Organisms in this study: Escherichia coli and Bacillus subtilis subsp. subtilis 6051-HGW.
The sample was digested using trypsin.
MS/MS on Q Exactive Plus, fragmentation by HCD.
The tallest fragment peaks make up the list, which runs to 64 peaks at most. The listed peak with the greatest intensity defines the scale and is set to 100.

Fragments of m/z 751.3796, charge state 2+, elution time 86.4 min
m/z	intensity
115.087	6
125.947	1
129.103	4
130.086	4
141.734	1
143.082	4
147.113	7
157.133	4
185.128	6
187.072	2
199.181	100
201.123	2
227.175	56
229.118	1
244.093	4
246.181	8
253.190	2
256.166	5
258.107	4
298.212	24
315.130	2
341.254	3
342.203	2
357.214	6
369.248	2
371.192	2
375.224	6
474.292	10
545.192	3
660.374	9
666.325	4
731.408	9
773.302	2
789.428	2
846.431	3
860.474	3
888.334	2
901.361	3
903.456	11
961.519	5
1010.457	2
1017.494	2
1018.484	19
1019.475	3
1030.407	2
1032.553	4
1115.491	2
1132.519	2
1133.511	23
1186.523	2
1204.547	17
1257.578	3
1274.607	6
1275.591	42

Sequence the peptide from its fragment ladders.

The precursor m/z of 751.3796 at charge 2+ translates to a neutral mass of 1500.745 Da.

y ladder, read from the C-terminal end, beginning with water plus a proton (19.018):
y1 147.113: +128.095 = K
y2 246.181: +99.068 = V
y3 375.224: +129.043 = E
y4 474.292: +99.068 = V
y5 660.374: +186.082 = W
y6 731.408: +71.034 = A
y7 846.431: +115.023 = D
y8 903.456: +57.025 = G
y9 1018.484: +115.028 = tentatively D
y10 1133.511: +115.027 = D
y11 1204.547: +71.036 = A
y12 1275.591: +71.044 = A
Subtract the last y ion from the whole peptide (MH+): 226.16 = tentatively L/I + L/I

Stepping through the b ions from the N-terminus, beginning from a proton (1.007):
b2 227.175: +226.168 = tentatively L/I + L/I
b3 298.212: +71.037 = A
b4 369.248: +71.036 = A

Result: {226.168}AAD{115.028}GDAWVEVK, incomplete where a mass is shown.

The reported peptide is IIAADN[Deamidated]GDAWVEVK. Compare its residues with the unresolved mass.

II weighs 226.168, for the gap of 226.168.
N[Deamidated] weighs 115.027, for the gap of 115.028.
Whole peptide: calculated 1500.746 Da, measured 1500.745.

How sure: very strong
Peak annotations:
115.087 internal AA-CO
129.103 y1-H2O
130.086 y1-NH3
143.082 internal AA
147.113 y1
157.133 internal IA-CO
185.128 internal IA
187.072 internal AD
199.181 a2
201.123 internal VE-CO
227.175 b2
229.118 internal VE
244.093 internal GDA
246.181 y2
256.166 internal IAA
258.107 internal AAD
298.212 b3
341.254 a4
357.214 y3-H2O
369.248 b4
371.192 internal IAAD
375.224 y3
474.292 y4
660.374 y5
731.408 y6
846.431 y7
903.456 y8
1010.457 b10-H2O
1018.484 y9
1115.491 y10-H2O
1133.511 y10
1204.547 y11
1257.578 y12-H2O
1275.591 y12